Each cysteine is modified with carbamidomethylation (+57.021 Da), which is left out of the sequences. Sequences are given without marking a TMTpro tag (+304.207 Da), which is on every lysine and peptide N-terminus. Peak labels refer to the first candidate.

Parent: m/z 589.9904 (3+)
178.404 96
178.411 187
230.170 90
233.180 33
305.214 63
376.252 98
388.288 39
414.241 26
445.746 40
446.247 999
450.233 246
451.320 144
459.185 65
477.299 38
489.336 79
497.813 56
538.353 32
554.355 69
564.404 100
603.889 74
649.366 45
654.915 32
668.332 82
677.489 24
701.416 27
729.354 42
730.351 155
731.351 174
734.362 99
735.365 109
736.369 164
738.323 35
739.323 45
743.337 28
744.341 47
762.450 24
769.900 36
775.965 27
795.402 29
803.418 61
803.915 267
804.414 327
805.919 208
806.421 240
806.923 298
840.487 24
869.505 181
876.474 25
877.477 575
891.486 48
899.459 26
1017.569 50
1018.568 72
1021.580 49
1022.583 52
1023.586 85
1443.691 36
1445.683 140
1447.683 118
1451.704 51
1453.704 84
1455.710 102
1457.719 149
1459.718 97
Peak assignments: y1 +K (451.320), y2 +S (538.353), y3 +Y (701.416), y5 +PA (869.505), b1 +A (376.252), b2 +I (489.336), b3 +C (649.366), b4 +I (762.450), b5 +D[Cation:Na] (899.459), whole tag (305.214)
Best hit: AICIDPAYSK plus a sodium ion in place of a proton (+21.982 Da), site not determined
Match confidence: 0.40
Close rivals: something else (confidence 0.60)

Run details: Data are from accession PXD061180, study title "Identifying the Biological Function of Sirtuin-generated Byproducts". Sample source (organism): Homo sapiens. Recorded for this sample: strain: HCT116; material: cell lysate; extract: soluble fraction after 48-58 °C heat gradient; multiplexed treatments: water control, O-acetyl-ADP-ribose, ADP-ribose, nicotinamide, NAD, AMP (1 mM each). Digestion: trypsin. The mass spectrometer used was Orbitrap Fusion Lumos, with HCD as the fragmentation method.